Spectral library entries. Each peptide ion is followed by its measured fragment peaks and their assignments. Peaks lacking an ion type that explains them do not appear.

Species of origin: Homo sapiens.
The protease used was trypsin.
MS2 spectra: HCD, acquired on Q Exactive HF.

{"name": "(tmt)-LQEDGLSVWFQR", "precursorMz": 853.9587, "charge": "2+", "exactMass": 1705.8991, "productMz": [120.08,158.09,159.09,175.12,230.17,315.26,343.25,471.31,600.36,619.30,715.38,772.40,885.49,954.51,972.52,992.53], "intensity": [28,6,21,25,100,14,16,9,6,5,13,11,6,9,10,18], "annotation": ["imm(F)","y1-NH3","imm(W)","y1","intact tag","a1","b1","b2","b3","y4-NH3","b4","b5","b6","b7-H2O","b7","y8"]}
Posterior probability: 99%

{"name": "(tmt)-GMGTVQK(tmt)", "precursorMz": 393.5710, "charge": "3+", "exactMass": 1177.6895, "productMz": [230.17,244.16,259.20,287.19,376.28,390.24,418.23,447.26,475.25,486.32,487.31,504.33,548.31,558.29,576.30,603.40], "intensity": [84,12,6,35,100,33,55,13,94,12,62,79,82,64,60,6], "annotation": ["intact tag","y2-NH3^2","a1","b1","y1","a2","b2","a3","b3","y2-H2O","y2-NH3","y2","a4","b4-H2O","b4","y3"]}
Posterior probability: 99%